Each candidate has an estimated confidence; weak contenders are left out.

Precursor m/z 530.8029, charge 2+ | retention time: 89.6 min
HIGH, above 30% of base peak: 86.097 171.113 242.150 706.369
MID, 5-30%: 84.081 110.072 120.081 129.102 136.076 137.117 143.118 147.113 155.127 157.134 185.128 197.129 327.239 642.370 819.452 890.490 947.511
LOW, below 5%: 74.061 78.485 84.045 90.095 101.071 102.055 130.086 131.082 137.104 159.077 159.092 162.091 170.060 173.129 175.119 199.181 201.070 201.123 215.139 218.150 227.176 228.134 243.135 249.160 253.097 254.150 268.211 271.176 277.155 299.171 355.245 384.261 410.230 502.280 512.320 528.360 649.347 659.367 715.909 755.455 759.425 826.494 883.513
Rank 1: LGALGFM(ox)SLK(+8)
Estimated confidence: 0.99
Modified residues: oxidation on M7 and a heavy SILAC label on K10
Elemental formula: C42[13C]6H81N9[15N]2O13S
Mass error: +3.2 ppm
Backbone bonds with an ion: 8 of 9
From protein: Carboxylic ester hydrolase (alpha-Est7, Q9VIB5)
Position in protein: 167-176
Organism: Drosophila melanogaster
Observed mass: 1059.591 Da
Peak assignments:
| m/z | ion |
|---|---|
| 86.097 | imm. L/I |
| 242.150 | b3 |
| 171.113 | b2 |
| 947.511 | y9 |
| 120.081 | imm. F |
| 819.452 | y7 |
| 157.134 | int(AL-CO) |
| 642.370 | y6-CH4SO |
| 185.128 | int(AL) |
| 155.127 | y1 |
| 143.118 | a2 |
| 137.117 | y1-H2O |
| 890.490 | y8 |
| 755.455 | y7-CH4SO |
| 883.513 | y9-CH4SO |
| 649.347 | y5 |
| 410.230 | y7++ |
| 173.129 | int(SL-CO) |
| 355.245 | y3 |
| 201.123 | int(SL) |
| 299.171 | int(GALG) |
| 502.280 | y4 |
| 268.211 | y2 |
| 826.494 | y8-CH4SO |

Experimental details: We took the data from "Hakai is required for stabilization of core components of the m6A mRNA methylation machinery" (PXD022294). Sample: Drosophila melanogaster. Experimental condition: strain: S2R+; material: cells; silac mix: Hakai knockdown (heavy) vs lacZ control knockdown (light), forward. enzyme=trypsin. Instrument: Q Exactive Plus; fragmentation: HCD.